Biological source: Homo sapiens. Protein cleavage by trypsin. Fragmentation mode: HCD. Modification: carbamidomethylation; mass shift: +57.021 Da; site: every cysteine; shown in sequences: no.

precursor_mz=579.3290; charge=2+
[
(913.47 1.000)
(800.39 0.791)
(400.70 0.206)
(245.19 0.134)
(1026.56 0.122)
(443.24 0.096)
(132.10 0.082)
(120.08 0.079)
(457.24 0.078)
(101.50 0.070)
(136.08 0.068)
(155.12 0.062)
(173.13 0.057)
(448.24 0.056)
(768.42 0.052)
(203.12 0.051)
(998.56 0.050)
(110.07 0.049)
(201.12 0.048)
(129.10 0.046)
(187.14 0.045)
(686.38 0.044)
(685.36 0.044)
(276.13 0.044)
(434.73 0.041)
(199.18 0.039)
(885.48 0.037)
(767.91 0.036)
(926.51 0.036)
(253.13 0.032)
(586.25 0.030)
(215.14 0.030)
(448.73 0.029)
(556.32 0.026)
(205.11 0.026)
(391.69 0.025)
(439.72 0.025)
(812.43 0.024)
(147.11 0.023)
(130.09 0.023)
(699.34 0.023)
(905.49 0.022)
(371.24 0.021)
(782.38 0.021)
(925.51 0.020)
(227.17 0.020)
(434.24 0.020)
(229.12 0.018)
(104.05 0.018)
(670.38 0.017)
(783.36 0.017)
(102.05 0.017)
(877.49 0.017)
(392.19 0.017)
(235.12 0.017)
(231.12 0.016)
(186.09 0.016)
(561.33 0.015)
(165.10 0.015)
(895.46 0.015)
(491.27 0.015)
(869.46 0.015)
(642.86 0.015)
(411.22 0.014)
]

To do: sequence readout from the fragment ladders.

Precursor record: m/z 579.3290 | charge 2+ | neutral mass 1156.643 Da.

b series, reading in from the N-terminus, initial value a proton (1.007):
b2 215.14: +214.13 = possibly L/I + T
b3 371.24: +156.10 = R
b5 556.32: +185.08 = possibly A + N, or G + Q
b6 685.36: +129.04 = E
b7 800.39: +115.03 = D
b8 913.47: +113.08 = L/I
b9 1026.56: +113.09 = L/I
From: last b ion; to: whole peptide (MH+ - H2O); difference: 113.08 = L/I

Putting the steps together: [gap 214.13]R[gap 185.08]EDLLL. This is not a full sequence. Any L could be I.

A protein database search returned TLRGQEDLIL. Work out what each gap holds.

TL weighs 214.132, for the gap of 214.13.
GQ weighs 185.080, for the gap of 185.08.
Whole peptide: calculated 1156.645 Da, measured 1156.643.

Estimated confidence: 0.99
Peak identities:
132.10: y1
245.19: y2
215.14: b2
371.24: b3
556.32: b5
685.36: b6
800.39: b7
400.70: b7(2+)
913.47: b8
457.24: b8(2+)
1026.56: b9
227.17: y2-18
925.51: y8-18
782.38: b7-18
783.36: b7-17
391.69: b7-18(2+)
392.19: b7-17(2+)
895.46: b8-18
448.24: b8-18(2+)
448.73: b8-17(2+)
187.14: a2
885.48: a8
998.56: a9
186.09: internal GQ
201.12: internal DL-28
229.12: internal DL
102.05: imm(E)